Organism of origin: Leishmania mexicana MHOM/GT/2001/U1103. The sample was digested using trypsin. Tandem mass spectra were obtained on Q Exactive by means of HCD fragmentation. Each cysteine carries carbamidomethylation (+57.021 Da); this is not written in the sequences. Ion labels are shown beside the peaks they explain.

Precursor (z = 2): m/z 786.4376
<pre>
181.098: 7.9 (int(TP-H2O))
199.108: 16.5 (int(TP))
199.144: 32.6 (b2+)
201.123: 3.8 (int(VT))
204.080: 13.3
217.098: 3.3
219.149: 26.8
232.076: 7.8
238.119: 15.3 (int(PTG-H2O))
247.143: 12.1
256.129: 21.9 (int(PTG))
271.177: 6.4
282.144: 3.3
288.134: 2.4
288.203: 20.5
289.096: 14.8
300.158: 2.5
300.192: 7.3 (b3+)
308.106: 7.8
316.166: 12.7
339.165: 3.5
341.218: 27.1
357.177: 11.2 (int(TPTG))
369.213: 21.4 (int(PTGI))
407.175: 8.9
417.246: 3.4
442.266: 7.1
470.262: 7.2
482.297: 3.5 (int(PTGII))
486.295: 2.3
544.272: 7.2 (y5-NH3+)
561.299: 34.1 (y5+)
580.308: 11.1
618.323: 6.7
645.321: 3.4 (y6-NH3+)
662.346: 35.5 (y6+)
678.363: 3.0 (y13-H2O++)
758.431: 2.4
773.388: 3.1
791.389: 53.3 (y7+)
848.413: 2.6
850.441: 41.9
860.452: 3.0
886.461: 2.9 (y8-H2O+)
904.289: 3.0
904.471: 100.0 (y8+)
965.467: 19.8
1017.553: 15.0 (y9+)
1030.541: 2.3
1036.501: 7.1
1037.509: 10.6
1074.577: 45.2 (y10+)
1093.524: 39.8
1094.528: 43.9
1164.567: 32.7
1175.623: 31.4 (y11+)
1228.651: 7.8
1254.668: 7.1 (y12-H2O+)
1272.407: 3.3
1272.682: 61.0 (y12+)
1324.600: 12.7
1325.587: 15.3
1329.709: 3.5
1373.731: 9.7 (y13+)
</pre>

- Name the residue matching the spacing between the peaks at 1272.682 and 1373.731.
  The peaks are 101.049 apart, matching threonine (T) with residue mass 101.048.

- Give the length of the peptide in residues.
  15 amino acid residues.

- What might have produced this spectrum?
  VVTPTGIIETPTTSR, probability 99%
Likely interfering peptide: VFCAGADGNVYELR, 2+, precursor 785.87. Ions: 247.143: b2+, 288.203: y2+, 407.175: b3+, 417.246: y3+, 580.308: y4+, 850.441: y7+, 965.467: y8+, 1036.501: y9+, 1093.524: y10+, 1164.567: y11+, 1324.600: y12+